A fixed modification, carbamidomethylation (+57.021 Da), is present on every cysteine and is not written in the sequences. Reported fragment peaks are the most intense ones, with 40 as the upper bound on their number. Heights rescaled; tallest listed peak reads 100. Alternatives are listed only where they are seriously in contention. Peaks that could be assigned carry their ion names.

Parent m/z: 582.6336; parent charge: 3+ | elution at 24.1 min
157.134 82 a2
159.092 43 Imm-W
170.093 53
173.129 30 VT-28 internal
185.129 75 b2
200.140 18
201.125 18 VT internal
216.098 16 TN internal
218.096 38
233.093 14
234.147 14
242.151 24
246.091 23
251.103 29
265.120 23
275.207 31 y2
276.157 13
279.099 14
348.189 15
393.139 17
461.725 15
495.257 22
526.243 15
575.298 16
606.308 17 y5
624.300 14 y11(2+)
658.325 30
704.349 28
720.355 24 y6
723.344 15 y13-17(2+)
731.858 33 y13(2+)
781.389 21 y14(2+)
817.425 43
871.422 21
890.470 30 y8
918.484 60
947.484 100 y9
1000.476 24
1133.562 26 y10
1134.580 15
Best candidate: LAVTNNWGGINSEDKK (0.99)
Modifications: none
Elemental formula: C75H120N22O26
Calculated mass: 1744.8744 Da
Explained intensity: 50%

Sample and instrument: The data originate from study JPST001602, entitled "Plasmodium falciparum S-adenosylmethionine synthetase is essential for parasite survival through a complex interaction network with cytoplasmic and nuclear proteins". Recorded for this sample: organism: Plasmodium falciparum; strain: NF54; extract: streptavidin pull-down of biotinylated proteins; method: nanoLC-MS/MS Orbitrap Exploris 480 DDA positive mode. enzyme=trypsin. Fragmentation | HCD.